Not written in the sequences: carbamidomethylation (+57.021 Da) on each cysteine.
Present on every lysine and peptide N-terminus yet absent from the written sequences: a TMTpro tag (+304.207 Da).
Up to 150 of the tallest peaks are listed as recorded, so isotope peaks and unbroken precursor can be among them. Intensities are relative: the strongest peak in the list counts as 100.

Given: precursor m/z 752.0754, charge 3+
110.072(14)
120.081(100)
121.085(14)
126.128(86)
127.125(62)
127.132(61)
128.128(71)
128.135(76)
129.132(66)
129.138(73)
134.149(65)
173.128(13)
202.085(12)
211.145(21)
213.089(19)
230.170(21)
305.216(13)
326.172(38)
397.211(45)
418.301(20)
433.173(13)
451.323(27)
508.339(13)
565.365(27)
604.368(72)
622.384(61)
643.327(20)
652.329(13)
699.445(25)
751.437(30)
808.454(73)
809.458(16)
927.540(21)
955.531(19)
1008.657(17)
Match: IADFGFSNEFTVGNK, probability 99%
Mods: only the fixed ones
Monoisotopic mass: 2253.1927 Da
Precursor mass error: +5.2 ppm
Intensity explained: 76%
Backbone bonds with an ion: 7 of 14
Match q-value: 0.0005
Protein match: Serine/threonine-protein kinase MARK1 (Mark1, Q8VHJ5)
Protein positions: 198-212
Species: Mus musculus
Precursor neutral mass: 2253.204 Da
Residues the ladder does not order: A2-D3, F4-G5, S7-V12
Interpreted peaks: y1 +K at 451.323, y2 +N at 565.365, y3 +G at 622.384, b1 +I at 418.301, b3 +AD at 604.368, b5 +FG at 808.454, b6 +F at 955.531, int. SN at 202.085, immonium F at 120.081, intact tag at 305.216, tag reporter at 126.128, tag reporter at 127.125, tag reporter at 127.132, tag reporter at 128.128, tag reporter at 128.135, tag reporter at 129.132, tag reporter at 129.138, tag reporter at 134.149, immonium F 13C at 121.085, b5 13C at 809.458

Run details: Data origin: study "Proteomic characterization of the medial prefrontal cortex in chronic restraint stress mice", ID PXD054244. The sample was obtained from Mus musculus. The sample: material: medial prefrontal cortex. Enzyme: trypsin. Analysis was carried out on Orbitrap Fusion Lumos.